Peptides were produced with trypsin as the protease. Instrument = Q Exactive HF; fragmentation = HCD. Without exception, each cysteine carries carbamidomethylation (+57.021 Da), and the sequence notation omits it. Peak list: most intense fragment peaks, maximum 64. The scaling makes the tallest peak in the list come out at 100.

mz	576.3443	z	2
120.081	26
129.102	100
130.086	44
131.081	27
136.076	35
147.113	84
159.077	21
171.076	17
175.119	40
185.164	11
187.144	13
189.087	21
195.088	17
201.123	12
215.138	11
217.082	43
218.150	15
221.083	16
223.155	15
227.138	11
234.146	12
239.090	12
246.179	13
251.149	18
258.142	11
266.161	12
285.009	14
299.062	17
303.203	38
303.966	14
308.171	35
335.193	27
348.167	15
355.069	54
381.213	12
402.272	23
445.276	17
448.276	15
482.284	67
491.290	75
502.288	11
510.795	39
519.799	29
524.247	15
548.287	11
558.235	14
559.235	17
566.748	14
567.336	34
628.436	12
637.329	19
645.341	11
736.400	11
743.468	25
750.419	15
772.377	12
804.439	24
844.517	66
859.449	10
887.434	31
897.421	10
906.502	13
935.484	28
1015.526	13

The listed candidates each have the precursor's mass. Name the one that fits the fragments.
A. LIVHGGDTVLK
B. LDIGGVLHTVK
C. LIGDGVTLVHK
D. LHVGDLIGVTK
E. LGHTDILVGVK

Answer: E

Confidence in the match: very high, 99%
Ions assigned: y1 at 147.113 | y2 at 246.179 | y3 at 303.203 | y4 at 402.272 | y6 at 628.436 | y7 at 743.468 | y8 at 844.517 | y9++ at 491.290 | y10++ at 519.799 | b3 at 308.171 | b5 at 524.247 | b6 at 637.329 | b7 at 750.419 | b9 at 906.502 | y1-H2O at 129.102 | y1-NH3 at 130.086 | y9-H2O++ at 482.284 | y10-H2O++ at 510.795 | precursor-H2O++ at 567.336 | TD-CO internal at 189.087 | GH internal at 195.088 | TD internal at 217.082